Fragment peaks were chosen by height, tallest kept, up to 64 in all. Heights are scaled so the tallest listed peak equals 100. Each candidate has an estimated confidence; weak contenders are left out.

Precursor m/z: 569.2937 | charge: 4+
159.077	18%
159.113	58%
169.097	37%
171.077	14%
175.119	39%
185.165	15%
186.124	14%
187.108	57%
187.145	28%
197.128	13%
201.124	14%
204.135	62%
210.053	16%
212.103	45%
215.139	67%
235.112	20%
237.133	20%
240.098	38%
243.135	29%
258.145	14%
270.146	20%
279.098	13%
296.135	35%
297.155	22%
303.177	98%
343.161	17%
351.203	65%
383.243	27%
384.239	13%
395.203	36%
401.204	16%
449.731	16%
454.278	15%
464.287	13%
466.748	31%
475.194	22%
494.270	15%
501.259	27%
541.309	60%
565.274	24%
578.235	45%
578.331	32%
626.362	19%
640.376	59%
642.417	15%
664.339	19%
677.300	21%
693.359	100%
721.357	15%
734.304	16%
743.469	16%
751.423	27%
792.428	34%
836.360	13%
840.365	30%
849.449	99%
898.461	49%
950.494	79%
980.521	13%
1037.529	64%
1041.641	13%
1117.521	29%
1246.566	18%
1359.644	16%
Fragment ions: 383.243 -> y(3); 454.278 -> y(4); 541.309 -> y(5); 640.376 -> y(6); 243.135 -> b(2); 626.362 -> b(5); 980.521 -> b(8); 1359.644 -> b(11); 751.423 -> y(7)-NH3; 898.461 -> y(8)-NH3; 950.494 -> y(16)-H2O++; 215.139 -> a(2); 258.145 -> internal VSA; 296.135 -> internal SAH; 384.239 -> internal NLR; 395.203 -> internal VSAH; 734.304 -> internal PEQTYD
Assignment: IENLRPEQTYDFQVSAHVK
Conf.: 90%
Molecular formula: C101H156N28O32; Precursor error: +0.7 ppm; Bond coverage: 8 of 18; Protein: Fibronectin type-III domain-containing protein (let-805, Q9UB28)

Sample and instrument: The study covers Caenorhabditis elegans and Homo sapiens. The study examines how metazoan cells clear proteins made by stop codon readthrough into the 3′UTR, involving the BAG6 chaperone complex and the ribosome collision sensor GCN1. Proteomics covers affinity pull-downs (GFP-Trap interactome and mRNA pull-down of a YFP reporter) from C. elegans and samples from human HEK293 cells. The enzyme used for digestion was trypsin. Fragmentation: HCD; instrument: Q Exactive HF.